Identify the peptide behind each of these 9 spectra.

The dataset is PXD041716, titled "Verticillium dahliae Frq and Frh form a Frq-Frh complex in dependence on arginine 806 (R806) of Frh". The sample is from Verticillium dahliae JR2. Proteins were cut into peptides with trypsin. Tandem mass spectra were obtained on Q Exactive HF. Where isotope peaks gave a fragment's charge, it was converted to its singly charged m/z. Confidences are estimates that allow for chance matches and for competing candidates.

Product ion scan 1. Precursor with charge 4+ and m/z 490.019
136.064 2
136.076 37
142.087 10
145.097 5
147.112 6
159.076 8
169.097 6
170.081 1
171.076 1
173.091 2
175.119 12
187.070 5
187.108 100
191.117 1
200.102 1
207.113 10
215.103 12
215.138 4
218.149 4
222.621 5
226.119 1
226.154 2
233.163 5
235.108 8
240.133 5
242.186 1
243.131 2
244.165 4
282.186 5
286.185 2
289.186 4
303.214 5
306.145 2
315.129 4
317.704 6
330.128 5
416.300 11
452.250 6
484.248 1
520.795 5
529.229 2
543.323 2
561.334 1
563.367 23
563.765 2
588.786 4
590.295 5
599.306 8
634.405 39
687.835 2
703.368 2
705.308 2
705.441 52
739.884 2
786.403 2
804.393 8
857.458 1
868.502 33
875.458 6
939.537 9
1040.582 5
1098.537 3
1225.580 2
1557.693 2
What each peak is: 136.076 [Y immonium], 145.097 [int(TA-CO)], 159.076 [int(DA-CO)], 173.091 [int(TA)], 175.119 [y1+], 187.070 [int(DA)], 187.108 [a2+], 200.102 [int(AQ)], 207.113 [int(AY-CO)], 215.103 [b2+], 215.138 [int(IT)], 235.108 [int(AY)], 242.186 [int(LK)], 282.186 [y4++], 286.185 [y2-NH3+], 303.214 [y2+], 306.145 [int(AYA)], 315.129 [int(DAQ)], 317.704 [y5++], 330.128 [b3+], 416.300 [y3+], 520.795 [y9++], 529.229 [b5+], 543.323 [y14+++], 563.367 [y4+], 634.405 [y5+], 705.441 [y6+], 804.393 [b7+], 868.502 [y7+], 939.537 [y8+], 1040.582 [y9+]
Candidate: DVDAQKFITAYAAFLKR
How sure: 99%
Bonds covered: 13 of 16 | Protein: 40S ribosomal protein S19 (BJF96_g7062, A0A2J8BY13)

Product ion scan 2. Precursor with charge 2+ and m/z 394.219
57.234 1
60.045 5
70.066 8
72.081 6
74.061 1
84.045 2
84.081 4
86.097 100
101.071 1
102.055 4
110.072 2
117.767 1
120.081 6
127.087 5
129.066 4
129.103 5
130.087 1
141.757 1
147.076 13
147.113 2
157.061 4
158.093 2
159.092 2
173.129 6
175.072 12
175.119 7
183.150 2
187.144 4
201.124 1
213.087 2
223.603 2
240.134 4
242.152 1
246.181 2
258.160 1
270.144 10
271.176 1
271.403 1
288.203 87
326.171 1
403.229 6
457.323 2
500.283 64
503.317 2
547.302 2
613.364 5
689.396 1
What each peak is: 60.045 [a1+], 70.066 [P immonium], 86.097 [L/I immonium], 147.076 [a2+], 157.061 [b2-H2O+], 158.093 [y1-NH3+], 173.129 [int(SL-CO)], 175.072 [b2+], 175.119 [y1+], 201.124 [int(SL)], 213.087 [int(PD)], 270.144 [b3-H2O+], 271.176 [y2-NH3+], 288.203 [y2+], 326.171 [int(LPD)], 403.229 [y3+], 500.283 [y4+], 613.364 [y5+]
Candidate: SSLPDLR
How sure: 99%
Bonds covered: 5 of 6 | Protein: fumarate hydratase (BJF96_g5367, A0A2J8D115)

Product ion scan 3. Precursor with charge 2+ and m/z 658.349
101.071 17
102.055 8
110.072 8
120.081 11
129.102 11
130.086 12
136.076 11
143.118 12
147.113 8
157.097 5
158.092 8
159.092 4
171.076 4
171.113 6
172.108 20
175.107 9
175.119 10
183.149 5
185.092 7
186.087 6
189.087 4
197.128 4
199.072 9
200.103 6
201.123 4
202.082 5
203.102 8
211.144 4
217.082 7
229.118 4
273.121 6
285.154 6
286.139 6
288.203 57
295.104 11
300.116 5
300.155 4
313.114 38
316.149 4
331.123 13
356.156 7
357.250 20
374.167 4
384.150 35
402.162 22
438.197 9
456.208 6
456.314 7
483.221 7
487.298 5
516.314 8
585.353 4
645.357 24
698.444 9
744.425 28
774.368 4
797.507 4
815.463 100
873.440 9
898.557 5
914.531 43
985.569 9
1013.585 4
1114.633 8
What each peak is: 102.055 [a1+], 143.118 [int(AV-CO)], 158.092 [y1-NH3+], 171.113 [int(AV)], 175.119 [y1+], 186.087 [int(NA)], 189.087 [a2+], 199.072 [b2-H2O+], 201.123 [int(VE-CO)], 202.082 [int(SN)], 217.082 [b2+], 229.118 [int(VE)], 273.121 [int(SNA)], 285.154 [int(NAV)], 288.203 [y2+], 300.155 [int(AVE)], 313.114 [b3-H2O+], 331.123 [b3+], 374.167 [a4+], 384.150 [b4-H2O+], 402.162 [b4+], 483.221 [b5-H2O+], 516.314 [y4+], 645.357 [y5+], 744.425 [y6+], 815.463 [y7+], 914.531 [y8+], 985.569 [y9+]
Candidate: ESNAVAVELDLR
How sure: 99%
Bonds covered: 9 of 11

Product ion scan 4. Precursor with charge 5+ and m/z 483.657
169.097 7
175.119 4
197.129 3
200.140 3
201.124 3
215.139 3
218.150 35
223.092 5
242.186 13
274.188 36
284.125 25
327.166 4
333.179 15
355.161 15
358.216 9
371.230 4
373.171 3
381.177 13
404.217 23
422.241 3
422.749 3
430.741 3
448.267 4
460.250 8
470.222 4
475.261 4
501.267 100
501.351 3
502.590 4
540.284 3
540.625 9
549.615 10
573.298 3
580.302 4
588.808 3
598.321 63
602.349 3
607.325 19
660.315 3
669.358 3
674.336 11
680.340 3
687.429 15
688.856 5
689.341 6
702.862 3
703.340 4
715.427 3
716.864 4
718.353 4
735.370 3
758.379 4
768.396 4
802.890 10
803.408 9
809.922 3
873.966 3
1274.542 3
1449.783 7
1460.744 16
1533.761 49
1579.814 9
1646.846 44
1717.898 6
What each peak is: 169.097 [int(AP)], 197.129 [int(PV)], 200.140 [y2-H2O+], 201.124 [y2-NH3+], 218.150 [y2+], 242.186 [b2+], 284.125 [int(PAD)], 333.179 [y3+], 355.161 [int(PADA)], 371.230 [b3+], 381.177 [int(PPAD)], 404.217 [y4+], 501.267 [y5+], 549.615 [b15+++], 580.302 [y6-H2O+], 598.321 [y6+], 669.358 [y7+], 702.862 [b13++], 758.379 [b14-H2O++], 1533.761 [b14+], 1646.846 [b15+]
Candidate: LKEGEVDDHKGPVELVAPPADAK
How sure: 99%
Bonds covered: 11 of 22

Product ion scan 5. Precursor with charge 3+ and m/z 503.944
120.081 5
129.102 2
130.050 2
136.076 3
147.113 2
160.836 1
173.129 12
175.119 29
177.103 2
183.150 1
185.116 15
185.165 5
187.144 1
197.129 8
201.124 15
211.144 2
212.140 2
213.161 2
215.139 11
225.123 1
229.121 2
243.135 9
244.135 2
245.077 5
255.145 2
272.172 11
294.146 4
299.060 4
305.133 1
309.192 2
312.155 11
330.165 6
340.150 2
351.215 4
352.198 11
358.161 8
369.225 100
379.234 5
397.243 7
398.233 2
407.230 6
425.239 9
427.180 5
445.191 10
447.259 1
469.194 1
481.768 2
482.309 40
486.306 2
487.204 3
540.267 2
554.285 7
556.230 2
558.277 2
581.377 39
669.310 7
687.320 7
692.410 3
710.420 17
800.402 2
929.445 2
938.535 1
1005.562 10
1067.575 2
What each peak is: 173.129 [int(LS-CO)], 175.119 [y1+], 183.150 [int(LP-CO)], 185.116 [y3++], 185.165 [int(VL-CO)], 201.124 [int(LS)], 211.144 [int(LP)], 213.161 [int(VL)], 215.139 [a2+], 225.123 [b2-H2O+], 229.121 [int(DI)], 243.135 [b2+], 245.077 [int(ED)], 255.145 [y2-NH3+], 272.172 [y2+], 312.155 [b3-H2O+], 330.165 [b3+], 340.150 [int(IED-H2O)], 351.215 [y3-H2O+], 352.198 [y3-NH3+], 358.161 [int(IED)], 369.225 [y3+], 425.239 [b4-H2O+], 445.191 [int(SIED)], 482.309 [y4+], 487.204 [int(EDIE)], 554.285 [b5-H2O+], 581.377 [y5+], 669.310 [b6-H2O+], 687.320 [b6+], 692.410 [y6-H2O+], 710.420 [y6+], 800.402 [b7+], 929.445 [b8+], 938.535 [y8+], 1067.575 [y9+]
Candidate: ELSIEDIEVLPPR
How sure: 99%
Bonds covered: 11 of 12 | Protein: S-(hydroxymethyl)glutathione dehydrogenase (BJF96_g2652, A0A2J8FS23)

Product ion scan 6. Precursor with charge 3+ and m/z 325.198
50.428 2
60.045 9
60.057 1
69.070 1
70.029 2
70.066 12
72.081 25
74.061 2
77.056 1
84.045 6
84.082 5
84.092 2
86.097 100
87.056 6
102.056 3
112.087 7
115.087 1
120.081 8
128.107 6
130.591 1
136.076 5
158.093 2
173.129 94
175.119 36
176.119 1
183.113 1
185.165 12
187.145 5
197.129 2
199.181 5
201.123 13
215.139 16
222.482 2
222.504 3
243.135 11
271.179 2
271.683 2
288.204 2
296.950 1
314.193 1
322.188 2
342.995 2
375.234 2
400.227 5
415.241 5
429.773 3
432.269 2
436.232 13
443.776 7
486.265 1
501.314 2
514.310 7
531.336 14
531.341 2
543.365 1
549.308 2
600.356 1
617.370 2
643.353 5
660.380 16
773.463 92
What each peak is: 60.045 [a1+], 72.081 [V immonium], 74.061 [T immonium], 84.045 [E-H2O immonium], 86.097 [L/I immonium], 102.056 [E immonium], 112.087 [R-NH3 immonium], 158.093 [y1-NH3+], 173.129 [a2+], 175.119 [y1+], 183.113 [b2-H2O+], 201.123 [b2+], 215.139 [int(LE-CO)], 243.135 [int(LE)], 314.193 [y2-NH3+], 415.241 [y3-NH3+], 432.269 [y3+], 443.776 [y7++], 486.265 [int(EVTR)], 514.310 [y4-NH3+], 531.336 [y4+], 660.380 [y5+], 773.463 [y6+]
Candidate: SLLEVTRR
How sure: 99%
Bonds covered: 6 of 7

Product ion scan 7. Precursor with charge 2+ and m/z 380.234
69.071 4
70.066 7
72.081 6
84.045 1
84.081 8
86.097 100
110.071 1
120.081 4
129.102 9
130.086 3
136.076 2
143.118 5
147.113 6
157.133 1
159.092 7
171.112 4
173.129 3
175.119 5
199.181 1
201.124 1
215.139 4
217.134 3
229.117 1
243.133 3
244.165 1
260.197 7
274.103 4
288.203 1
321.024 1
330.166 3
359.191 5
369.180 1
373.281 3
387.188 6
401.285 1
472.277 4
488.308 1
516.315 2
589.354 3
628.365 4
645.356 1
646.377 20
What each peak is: 84.081 [K-NH3 immonium], 86.097 [L/I immonium], 129.102 [y1-H2O+], 130.086 [y1-NH3+], 143.118 [a2+], 147.113 [y1+], 171.112 [b2+], 201.124 [int(DL-CO)], 229.117 [int(DL)], 244.165 [a3+], 260.197 [y2+], 274.103 [int(GTD)], 330.166 [int(TDL)], 359.191 [a4+], 369.180 [b4-H2O+], 373.281 [y3+], 387.188 [b4+], 488.308 [y4+], 589.354 [y5+], 628.365 [y6-H2O+], 646.377 [y6+]
Candidate: IGTDLLK
How sure: 95%
Bonds covered: 6 of 6

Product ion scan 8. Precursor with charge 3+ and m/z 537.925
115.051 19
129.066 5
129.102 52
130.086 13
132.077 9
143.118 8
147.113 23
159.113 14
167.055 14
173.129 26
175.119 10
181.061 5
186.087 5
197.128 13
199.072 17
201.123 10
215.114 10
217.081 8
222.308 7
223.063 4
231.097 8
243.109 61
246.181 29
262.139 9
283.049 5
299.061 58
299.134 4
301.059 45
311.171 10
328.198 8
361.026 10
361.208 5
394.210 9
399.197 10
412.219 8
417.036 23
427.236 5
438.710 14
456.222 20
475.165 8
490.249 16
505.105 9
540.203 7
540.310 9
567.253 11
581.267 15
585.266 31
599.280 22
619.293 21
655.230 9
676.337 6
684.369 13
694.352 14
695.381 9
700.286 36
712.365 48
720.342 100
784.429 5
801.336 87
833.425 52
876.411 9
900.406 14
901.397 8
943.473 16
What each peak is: 129.102 [y1-H2O+], 130.086 [y1-NH3+], 147.113 [y1+], 262.139 [y2+], 299.134 [int(GPGS)], 399.197 [y3+], 456.222 [y4+], 567.253 [y5-H2O+], 581.267 [b7-H2O+], 585.266 [y5+], 599.280 [b7+], 619.293 [y12-NH3++], 684.369 [a8+], 694.352 [b8-H2O+], 700.286 [y6+], 712.365 [b8+], 801.336 [y7+], 900.406 [y8+]
Candidate: GDKGPGSLVTDEGHDK
How sure: 99%
Bonds covered: 9 of 15 | Protein: Catalase-peroxidase (katG, A0A2J8CR15)

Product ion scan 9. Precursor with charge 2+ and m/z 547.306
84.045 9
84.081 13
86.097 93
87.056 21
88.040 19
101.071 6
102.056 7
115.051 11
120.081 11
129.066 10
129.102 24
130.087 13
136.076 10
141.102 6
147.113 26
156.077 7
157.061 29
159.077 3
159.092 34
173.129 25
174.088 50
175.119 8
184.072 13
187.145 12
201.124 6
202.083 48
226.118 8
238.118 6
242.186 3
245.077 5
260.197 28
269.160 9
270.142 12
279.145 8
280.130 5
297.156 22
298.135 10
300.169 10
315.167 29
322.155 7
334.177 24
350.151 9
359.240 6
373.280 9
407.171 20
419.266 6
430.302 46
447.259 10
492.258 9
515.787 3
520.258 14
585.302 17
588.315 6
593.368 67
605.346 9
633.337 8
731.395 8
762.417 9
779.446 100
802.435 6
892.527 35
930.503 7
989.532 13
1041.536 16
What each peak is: 84.081 [K-NH3 immonium], 86.097 [L/I immonium], 87.056 [a1+], 129.102 [y1-H2O+], 130.087 [y1-NH3+], 136.076 [Y immonium], 147.113 [y1+], 159.092 [W immonium], 173.129 [int(SL-CO)], 174.088 [a2+], 184.072 [b2-H2O+], 201.124 [int(SL)], 202.083 [b2+], 242.186 [y2-H2O+], 260.197 [y2+], 297.156 [b3-H2O+], 300.169 [int(LW)], 315.167 [b3+], 322.155 [int(WY-CO)], 334.177 [int(YGL)], 350.151 [int(WY)], 373.280 [y3+], 407.171 [int(WYG)], 430.302 [y4+], 447.259 [int(YGLL)], 520.258 [int(LWYG)], 593.368 [y5+], 762.417 [y6-NH3+], 779.446 [y6+], 892.527 [y7+]
Candidate: NSLWYGLLK
How sure: 99%
Bonds covered: 7 of 8